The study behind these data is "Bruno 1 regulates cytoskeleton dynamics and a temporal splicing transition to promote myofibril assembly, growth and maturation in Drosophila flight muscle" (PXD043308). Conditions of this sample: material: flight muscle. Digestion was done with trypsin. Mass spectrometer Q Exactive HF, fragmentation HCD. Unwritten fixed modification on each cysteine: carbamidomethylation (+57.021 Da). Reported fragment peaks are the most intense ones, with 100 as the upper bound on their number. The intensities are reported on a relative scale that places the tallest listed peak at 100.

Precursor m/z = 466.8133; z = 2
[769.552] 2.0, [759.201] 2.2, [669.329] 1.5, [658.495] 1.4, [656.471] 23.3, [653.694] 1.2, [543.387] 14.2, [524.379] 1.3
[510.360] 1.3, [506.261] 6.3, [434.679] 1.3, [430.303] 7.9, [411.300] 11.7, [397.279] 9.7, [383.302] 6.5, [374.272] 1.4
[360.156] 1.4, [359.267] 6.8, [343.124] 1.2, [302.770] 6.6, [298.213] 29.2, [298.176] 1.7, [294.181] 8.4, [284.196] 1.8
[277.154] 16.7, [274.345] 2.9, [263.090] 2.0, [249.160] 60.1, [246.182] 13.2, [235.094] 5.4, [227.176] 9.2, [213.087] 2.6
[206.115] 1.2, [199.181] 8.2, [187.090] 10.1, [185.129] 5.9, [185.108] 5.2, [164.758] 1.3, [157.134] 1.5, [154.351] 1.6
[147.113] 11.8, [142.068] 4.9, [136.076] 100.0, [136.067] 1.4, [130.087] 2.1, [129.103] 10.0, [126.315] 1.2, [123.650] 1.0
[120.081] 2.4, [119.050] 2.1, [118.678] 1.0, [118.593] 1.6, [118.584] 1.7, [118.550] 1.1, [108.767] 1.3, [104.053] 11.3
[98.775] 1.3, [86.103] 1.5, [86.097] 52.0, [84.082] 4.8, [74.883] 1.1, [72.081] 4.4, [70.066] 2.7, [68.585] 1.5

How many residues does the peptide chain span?
The peptide is 8 residues long.

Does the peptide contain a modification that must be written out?
No modifications to list.

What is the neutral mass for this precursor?
It comes to 931.612 Da, via (m/z − 1.00728) × 2.

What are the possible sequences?
YLILAIVK (confidence 99%)

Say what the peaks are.
72.081 imm V, 84.082 imm K-NH3, 86.097 imm L/I, 129.103 y1-H2O, 130.087 y1-NH3, 136.076 imm Y, 147.113 y1, 157.134 internal-LA-CO, 185.129 internal-LA, 199.181 internal-LI-CO, 227.176 internal-LI, 246.182 y2, 249.160 a2, 277.154 b2, 284.196 internal-AIV, 298.213 internal-ILA, 359.267 y3, 397.279 internal-LAIV, 411.300 internal-LILA, 430.303 y4, 543.387 y5, 656.471 y6, 769.552 y7